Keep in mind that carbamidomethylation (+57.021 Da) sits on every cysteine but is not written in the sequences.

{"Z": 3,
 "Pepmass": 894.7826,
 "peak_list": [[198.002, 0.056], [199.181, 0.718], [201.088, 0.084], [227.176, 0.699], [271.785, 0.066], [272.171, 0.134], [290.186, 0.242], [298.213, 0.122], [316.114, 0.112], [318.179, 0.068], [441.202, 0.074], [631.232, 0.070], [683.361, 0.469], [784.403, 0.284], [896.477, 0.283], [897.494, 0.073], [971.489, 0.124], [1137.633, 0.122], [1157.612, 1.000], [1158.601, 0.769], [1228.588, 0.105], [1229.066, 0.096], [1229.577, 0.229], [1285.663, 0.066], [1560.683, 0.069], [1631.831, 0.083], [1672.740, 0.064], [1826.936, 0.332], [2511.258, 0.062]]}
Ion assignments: 199.181 is a2; 201.088 is int AE; 227.176 is b2; 272.171 is y2; 298.213 is b3; 316.114 is int AED; 683.361 is y5; 784.403 is y6; 897.494 is y7; 1157.612 is y9; 1228.588 is y21^2; 1826.936 is y15
Top candidate: LLAEDAENPVDETKPYLTPWQPR, fairly confident, 90%
Modified residues: none
Chemical formula: C121H184N30O39
Calculated monoisotopic mass: 2681.3337 Da
Error: -2.9 ppm
Intensity explained: 62%
Backbone bonds with an ion: 8 of 22
Neutral mass: 2681.326 Da
Order not shown by the fragments: E4-N8, P9-K14, P15-Y16, P19-Q21, P22-R23

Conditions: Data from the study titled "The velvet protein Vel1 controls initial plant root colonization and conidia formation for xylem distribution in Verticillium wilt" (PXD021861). The sample under study is from Verticillium dahliae JR2. The sample: strain: JR2; material: mycelium; medium: potato dextrose medium; time: 72 h growth; extract: GFP-Trap affinity pull-down. Digestion enzyme: trypsin. Measurements were performed with Q Exactive HF as the instrument. Charge deconvolution was applied to those fragments whose charge was readable.